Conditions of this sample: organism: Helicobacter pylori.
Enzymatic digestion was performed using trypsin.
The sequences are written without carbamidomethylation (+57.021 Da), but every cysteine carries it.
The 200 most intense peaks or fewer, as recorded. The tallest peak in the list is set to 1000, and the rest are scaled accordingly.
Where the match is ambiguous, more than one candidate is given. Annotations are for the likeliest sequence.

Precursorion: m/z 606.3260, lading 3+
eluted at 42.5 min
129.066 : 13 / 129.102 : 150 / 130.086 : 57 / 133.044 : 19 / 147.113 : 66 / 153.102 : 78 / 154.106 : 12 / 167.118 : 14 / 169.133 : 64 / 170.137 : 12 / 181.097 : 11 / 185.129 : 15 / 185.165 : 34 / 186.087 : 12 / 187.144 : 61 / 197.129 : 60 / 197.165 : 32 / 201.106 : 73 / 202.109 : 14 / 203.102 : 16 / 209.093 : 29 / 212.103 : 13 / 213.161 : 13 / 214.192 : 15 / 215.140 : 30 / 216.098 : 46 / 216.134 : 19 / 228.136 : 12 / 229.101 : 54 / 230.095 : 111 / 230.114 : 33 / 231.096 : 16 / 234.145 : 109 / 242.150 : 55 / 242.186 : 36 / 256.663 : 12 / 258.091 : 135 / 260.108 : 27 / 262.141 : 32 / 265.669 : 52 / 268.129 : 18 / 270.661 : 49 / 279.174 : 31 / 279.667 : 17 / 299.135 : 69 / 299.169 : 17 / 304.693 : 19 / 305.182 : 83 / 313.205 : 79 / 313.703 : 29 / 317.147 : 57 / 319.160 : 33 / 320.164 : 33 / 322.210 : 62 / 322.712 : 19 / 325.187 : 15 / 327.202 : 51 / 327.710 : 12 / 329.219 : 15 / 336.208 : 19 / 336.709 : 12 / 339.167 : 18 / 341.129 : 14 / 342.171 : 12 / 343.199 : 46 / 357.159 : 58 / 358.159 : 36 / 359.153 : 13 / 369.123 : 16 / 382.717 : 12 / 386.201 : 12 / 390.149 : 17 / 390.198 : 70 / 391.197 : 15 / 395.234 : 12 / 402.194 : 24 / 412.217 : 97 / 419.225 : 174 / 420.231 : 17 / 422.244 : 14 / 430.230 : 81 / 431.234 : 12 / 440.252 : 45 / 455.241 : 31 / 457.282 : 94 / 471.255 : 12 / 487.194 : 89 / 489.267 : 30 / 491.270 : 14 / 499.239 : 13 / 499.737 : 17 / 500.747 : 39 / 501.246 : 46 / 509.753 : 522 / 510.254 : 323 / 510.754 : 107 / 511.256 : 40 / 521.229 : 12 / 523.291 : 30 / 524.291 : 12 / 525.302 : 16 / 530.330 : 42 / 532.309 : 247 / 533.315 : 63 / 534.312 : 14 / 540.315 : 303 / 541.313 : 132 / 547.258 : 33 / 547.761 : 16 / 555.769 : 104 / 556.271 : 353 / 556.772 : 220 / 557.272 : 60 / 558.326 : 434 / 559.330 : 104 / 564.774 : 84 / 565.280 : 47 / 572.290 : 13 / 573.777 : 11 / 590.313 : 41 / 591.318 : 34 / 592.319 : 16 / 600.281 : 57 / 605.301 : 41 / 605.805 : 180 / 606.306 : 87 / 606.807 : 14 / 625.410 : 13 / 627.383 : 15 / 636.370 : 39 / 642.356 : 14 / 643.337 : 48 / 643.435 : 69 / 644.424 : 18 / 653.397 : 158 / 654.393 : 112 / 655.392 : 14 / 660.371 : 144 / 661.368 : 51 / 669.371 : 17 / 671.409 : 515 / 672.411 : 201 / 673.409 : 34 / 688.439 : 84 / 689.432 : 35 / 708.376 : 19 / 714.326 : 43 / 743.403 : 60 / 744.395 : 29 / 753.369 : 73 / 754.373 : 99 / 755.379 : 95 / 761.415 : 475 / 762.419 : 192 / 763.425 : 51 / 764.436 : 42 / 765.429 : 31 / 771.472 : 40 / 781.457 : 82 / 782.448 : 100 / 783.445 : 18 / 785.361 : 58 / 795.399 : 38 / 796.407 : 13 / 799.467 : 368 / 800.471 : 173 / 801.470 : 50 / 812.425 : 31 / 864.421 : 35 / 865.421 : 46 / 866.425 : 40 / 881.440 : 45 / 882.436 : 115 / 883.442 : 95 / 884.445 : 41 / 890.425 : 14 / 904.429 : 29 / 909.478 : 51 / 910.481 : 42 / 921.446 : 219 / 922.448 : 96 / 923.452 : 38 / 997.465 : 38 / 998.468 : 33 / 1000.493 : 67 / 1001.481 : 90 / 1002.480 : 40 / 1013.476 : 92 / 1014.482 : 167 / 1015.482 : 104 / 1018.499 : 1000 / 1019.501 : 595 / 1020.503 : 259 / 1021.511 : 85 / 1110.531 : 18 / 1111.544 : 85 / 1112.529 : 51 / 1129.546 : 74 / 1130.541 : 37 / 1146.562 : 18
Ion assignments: y1 +K (147.11), y2 +S (234.15), y3 +A (305.18), y4 +N (419.23), y5 +L (532.31), y6 +Q (660.37), y7 +T (761.42), y8 +C (921.45), y9 +P (1018.50), y9^2 (509.75), y10 +Q (1146.56), y10^2 (573.78), b2 +KL (242.19), b3 +S (329.22), b4 +Q (457.28), b5 +T (558.33), b5^2 (279.67), b6 +I (671.41), b6^2 (336.21), b7 +Q (799.47), b11^2 (643.34), y1-18 (129.10), y1-17 (130.09), y2-18 (216.13), y4-17 (402.19), y6-18 (642.36), y7-18 (743.40), y7-17 (744.40), y9-18 (1000.49), y9-17 (1001.48), y9-18^2 (500.75), y10-18^2 (564.77), b4-17 (440.25), b5-18 (540.32), b5-18^2 (270.66), b6-18 (653.40), b6-18^2 (327.20), b7-18 (781.46), b7-17 (782.45), a2 (214.19), a5 (530.33), a7 (771.47), internal-NA (186.09), internal-TI-28 (187.14), internal-QT-18 (212.10), internal-TI (215.14), internal-SQ (216.10), internal-LN (228.14), internal-PC-28 (230.10), internal-QT (230.11), internal-IQ (242.15), internal-PC (258.09), internal-SQT-18 (299.14), internal-LNA (299.17), internal-SQT (317.15), internal-QTI-18 (325.19), internal-QTI (343.20), internal-LNAS (386.20), internal-LSQT (430.23), internal-QTIQ (471.26), internal-QPCT (487.19), internal-PCTQL (600.28), internal-PCTQLN (714.33), immonium C(cam) (133.04), internal-PC-28 isotope (231.10), b6^2 isotope (336.71), y4 isotope (420.23), internal-LSQT isotope (431.23), y9-18^2 isotope (501.25), y9^2 isotope (510.25), y9^2 2nd isotope (510.75), y9^2 3rd isotope (511.26), y5 isotope (533.32), b5 isotope (559.33), y10-18^2 isotope (565.28), y6 isotope (661.37), b6 isotope (672.41), b6 2nd isotope (673.41), y7 isotope (762.42), y7 2nd isotope (763.43), b7-17 isotope (783.45), b7 isotope (800.47), b7 2nd isotope (801.47), y8 isotope (922.45), y8 2nd isotope (923.45), y9-17 isotope (1002.48), y9 isotope (1019.50), y9 2nd isotope (1020.50), y9 3rd isotope (1021.51)
First choice: KLSQTIQPCTQLNASK
Certainty: 99%
Next best: none in contention
Mods: only the fixed ones; Calculated mass: 1815.9513 Da; Precursor mass error: +2.7 ppm; Share of listed intensity explained: 66%
Probable co-eluting peptide: VPMQYTVAGDK/2 at m/z 604.80, with b2 (197.13), y2 (262.14), y3 (319.16), y4 (390.20), y5 (489.27), y6 (590.31), y8 (881.44)